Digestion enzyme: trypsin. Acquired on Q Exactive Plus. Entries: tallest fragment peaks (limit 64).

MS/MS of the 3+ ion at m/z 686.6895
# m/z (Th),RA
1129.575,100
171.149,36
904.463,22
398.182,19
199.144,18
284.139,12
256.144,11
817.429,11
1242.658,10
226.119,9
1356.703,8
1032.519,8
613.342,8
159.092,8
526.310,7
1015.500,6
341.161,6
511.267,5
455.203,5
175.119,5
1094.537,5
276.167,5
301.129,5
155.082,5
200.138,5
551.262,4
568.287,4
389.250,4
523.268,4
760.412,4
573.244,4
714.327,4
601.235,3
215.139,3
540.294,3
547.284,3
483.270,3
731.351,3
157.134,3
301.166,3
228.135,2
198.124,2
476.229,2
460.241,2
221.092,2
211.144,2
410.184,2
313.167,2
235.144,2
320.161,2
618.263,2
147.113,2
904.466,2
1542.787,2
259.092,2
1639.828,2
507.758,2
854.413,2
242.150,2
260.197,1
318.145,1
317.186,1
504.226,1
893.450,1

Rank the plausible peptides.
VVYGPWNLPQSGFSHLTR 0.99

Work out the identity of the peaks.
[(175.119, "y1"), (276.167, "y2"), (389.250, "y3"), (526.310, "y4"), (613.342, "y5"), (760.412, "y6"), (817.429, "y7"), (904.463, "y8"), (1032.519, "y9"), (1129.575, "y10"), (1242.658, "y11"), (1356.703, "y12"), (1542.787, "y13"), (1639.828, "y14"), (199.144, "b2"), (1015.500, "y9-NH3"), (507.758, "y9-H2O++"), (171.149, "a2"), (155.082, "int(GP)"), (198.124, "int(PQ-CO)"), (200.138, "int(NL-CO)"), (211.144, "int(LP)"), (215.139, "int(LT)"), (221.092, "int(YG)"), (226.119, "int(PQ)"), (228.135, "int(NL)"), (256.144, "int(PW-CO)"), (284.139, "int(PW)"), (301.129, "int(WN)"), (318.145, "int(YGP)"), (320.161, "int(VYG)"), (341.161, "int(GPW)"), (398.182, "int(PWN)"), (455.203, "int(GPWN)"), (504.226, "int(YGPW)"), (511.267, "int(PWNL)"), (159.092, "immonium W")]

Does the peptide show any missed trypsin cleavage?
Missed cleavages: none.

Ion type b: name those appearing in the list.
b2.